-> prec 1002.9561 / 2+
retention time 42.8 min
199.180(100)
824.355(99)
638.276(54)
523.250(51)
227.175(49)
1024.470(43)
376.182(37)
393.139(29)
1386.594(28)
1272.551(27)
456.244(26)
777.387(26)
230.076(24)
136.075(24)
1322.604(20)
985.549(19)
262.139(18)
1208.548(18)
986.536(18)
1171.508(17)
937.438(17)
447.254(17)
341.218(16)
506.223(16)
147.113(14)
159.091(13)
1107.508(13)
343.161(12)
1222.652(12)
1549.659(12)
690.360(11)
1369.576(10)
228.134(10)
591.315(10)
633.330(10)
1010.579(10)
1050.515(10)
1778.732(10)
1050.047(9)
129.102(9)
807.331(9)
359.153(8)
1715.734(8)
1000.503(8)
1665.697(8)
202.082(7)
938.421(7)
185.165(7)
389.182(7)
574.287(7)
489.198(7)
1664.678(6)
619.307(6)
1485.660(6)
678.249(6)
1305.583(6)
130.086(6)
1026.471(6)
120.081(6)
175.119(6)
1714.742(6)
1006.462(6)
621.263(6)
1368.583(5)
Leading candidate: LINDYNTM(ox)SIWDFNDK, probability 99%
PTMs: oxidation on M8 | Chemical formula: C89H129N21O30S | Monoisotopic mass: 2003.8935 Da | Precursor mass error: +2.1 ppm | Explained intensity: 79% | Backbone bonds with an ion: 14 of 15 | Order not fixed by the main ion series: none
Ions assigned:
199.180(100) (a2)
824.355(99) (y6)
638.276(54) (y5)
523.250(51) (y4)
227.175(49) (b2)
1024.470(43) (y8)
376.182(37) (y3)
393.139(29) (int NDY)
1386.594(28) (y11)
1272.551(27) (y10)
456.244(26) (b4)
777.387(26) (unassigned)
230.076(24) (int ND)
136.075(24) (immonium Y)
1322.604(20) (y11-CH4SO)
985.549(19) (unassigned)
262.139(18) (y2)
1208.548(18) (y10-CH4SO)
986.536(18) (unassigned)
1171.508(17) (y9)
937.438(17) (y7)
447.254(17) (unassigned)
341.218(16) (b3)
506.223(16) (y4-NH3)
147.113(14) (y1)
159.091(13) (immonium W)
1107.508(13) (y9-CH4SO)
343.161(12) (int IND)
1222.652(12) (unassigned)
1549.659(12) (y12)
690.360(11) (unassigned)
1369.576(10) (y11-NH3)
228.134(10) (int IN)
591.315(10) (a5)
633.330(10) (unassigned)
1010.579(10) (unassigned)
1050.515(10) (unassigned)
1778.732(10) (y14)
1050.047(9) (unassigned)
129.102(9) (y1-H2O)
807.331(9) (y6-NH3)
359.153(8) (y3-NH3)
1715.734(8) (unassigned)
1000.503(8) (unassigned)
1665.697(8) (unassigned)
202.082(7) (int ND-CO)
938.421(7) (unassigned)
185.165(7) (unassigned)
389.182(7) (unassigned)
574.287(7) (unassigned)
489.198(7) (unassigned)
1664.678(6) (y13)
619.307(6) (b5)
1485.660(6) (y12-CH4SO)
678.249(6) (unassigned)
1305.583(6) (unassigned)
130.086(6) (y1-NH3)
1026.471(6) (unassigned)
120.081(6) (immonium F)
175.119(6) (unassigned)
1714.742(6) (unassigned)
1006.462(6) (y8-H2O)
621.263(6) (unassigned)
1368.583(5) (y11-H2O)

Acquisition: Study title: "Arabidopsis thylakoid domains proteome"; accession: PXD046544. Source species: Arabidopsis thaliana. The sample: strain: Col-0; genotype: wild type; material: thylakoid stroma lamellae fraction. Protease for the digest: trypsin. Data were collected with HCD fragmentation on Q Exactive.